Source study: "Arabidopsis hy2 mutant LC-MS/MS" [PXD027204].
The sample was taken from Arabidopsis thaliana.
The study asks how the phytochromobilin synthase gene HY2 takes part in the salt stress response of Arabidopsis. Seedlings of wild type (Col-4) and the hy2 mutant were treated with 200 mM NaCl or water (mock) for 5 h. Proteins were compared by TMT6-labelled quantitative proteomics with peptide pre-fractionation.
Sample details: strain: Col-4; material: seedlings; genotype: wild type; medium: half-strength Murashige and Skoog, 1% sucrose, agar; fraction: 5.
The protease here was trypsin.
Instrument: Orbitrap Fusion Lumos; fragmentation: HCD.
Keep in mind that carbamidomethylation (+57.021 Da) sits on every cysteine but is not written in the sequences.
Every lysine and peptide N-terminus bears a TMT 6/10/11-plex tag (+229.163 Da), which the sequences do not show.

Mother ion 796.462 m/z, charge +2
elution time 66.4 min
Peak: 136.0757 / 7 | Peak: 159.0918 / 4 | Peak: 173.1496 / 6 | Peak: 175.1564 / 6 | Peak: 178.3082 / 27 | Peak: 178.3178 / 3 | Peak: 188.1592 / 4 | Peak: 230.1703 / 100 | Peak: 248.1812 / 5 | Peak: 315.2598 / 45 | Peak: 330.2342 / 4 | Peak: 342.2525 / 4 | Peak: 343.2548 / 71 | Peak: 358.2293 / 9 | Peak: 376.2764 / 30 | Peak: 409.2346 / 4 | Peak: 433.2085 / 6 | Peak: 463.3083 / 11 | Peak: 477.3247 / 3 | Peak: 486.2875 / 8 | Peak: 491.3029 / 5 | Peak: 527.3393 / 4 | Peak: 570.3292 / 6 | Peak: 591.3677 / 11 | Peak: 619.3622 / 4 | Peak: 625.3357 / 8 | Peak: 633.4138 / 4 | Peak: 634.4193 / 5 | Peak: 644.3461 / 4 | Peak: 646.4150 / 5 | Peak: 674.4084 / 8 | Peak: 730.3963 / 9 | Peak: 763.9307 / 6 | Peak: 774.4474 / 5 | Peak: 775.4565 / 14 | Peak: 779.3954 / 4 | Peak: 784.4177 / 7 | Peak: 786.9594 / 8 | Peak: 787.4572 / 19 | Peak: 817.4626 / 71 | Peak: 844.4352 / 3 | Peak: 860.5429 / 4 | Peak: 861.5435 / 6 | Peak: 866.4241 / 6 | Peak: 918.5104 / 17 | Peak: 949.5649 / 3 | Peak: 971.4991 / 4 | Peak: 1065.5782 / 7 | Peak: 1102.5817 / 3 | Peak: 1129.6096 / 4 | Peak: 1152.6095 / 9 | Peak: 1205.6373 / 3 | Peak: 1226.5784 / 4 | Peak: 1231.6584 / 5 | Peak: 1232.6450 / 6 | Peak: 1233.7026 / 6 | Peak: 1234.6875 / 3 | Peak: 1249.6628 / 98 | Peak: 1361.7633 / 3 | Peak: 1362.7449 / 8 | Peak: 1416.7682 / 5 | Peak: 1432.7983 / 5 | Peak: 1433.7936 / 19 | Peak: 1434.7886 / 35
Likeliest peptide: LPSFTPEQSK (99%)
Chemical formula: C67[13C]8H120N14[15N]2O21
Calculated monoisotopic mass: 1590.9023 Da
Share of listed intensity explained: 66%
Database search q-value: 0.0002
Observed mass: 1590.909 Da
Order not shown by the fragments: P6-E7
Peak assignments: 376.2764 is y1 +K, 463.3083 is y2 +S, 591.3677 is y3 +Q, 817.4626 is y5 +PE, 409.2346 is y5²⁺, 918.5104 is y6 +T, 1065.5782 is y7 +F, 1152.6095 is y8 +S, 1249.6628 is y9 +P, 625.3357 is y9²⁺, 343.2548 is b1 +L, 527.3393 is b3 +PS, 674.4084 is b4 +F, 775.4565 is b5 +T, 1129.6096 is b8 +PEQ, 1231.6584 is y9-H2O, 1232.6450 is y9-NH3, 315.2598 is a1, 646.4150 is a4, 787.4572 is prec-H2O²⁺, 433.2085 is int(PSFT), 230.1703 is tag ion